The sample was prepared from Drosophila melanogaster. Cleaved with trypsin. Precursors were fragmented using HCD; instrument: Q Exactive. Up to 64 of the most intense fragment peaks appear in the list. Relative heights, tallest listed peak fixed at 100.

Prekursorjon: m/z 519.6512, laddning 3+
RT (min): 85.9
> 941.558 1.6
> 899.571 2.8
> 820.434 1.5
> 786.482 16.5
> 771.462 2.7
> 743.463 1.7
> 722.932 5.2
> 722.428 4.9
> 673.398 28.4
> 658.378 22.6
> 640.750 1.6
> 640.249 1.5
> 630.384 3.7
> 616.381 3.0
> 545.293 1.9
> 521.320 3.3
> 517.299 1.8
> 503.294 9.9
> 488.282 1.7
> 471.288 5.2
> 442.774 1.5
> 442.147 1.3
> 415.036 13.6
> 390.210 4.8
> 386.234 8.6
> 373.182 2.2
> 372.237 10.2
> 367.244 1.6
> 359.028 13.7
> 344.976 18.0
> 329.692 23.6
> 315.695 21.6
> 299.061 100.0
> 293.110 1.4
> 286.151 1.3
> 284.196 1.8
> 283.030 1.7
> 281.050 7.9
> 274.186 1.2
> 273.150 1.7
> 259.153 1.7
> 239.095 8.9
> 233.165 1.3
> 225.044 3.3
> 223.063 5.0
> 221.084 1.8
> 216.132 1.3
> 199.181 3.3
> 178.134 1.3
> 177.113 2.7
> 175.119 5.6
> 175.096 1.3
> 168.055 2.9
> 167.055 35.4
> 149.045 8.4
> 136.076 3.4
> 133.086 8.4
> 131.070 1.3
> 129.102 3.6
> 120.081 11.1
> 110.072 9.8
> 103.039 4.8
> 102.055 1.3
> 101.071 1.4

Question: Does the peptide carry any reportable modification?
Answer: No, none.

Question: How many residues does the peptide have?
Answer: Number of residues: 14.

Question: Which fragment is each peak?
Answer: 673.40 y6; 329.69 b6^2; 658.38 b6; 786.48 y7; 503.29 y4; 110.07 immonium H; 386.23 b7^2; 175.12 y1; 471.29 b9^2; 722.93 y13^2 13C; 722.43 y13^2; 390.21 y3; 630.38 a6; 521.32 b5; 616.38 y5; 899.57 y8; 771.46 b7; 373.18 y3-NH3; 545.29 int PRPGH; 284.20 int LLG; 743.46 a7; 941.56 b9; 367.24 b3; 442.77 b8^2; 101.07 immonium Q; 286.15 y2-NH3

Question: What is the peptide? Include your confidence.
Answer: LPRPGHLLGILSQR
Confidence: 0.99

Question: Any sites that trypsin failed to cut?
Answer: Count: 0.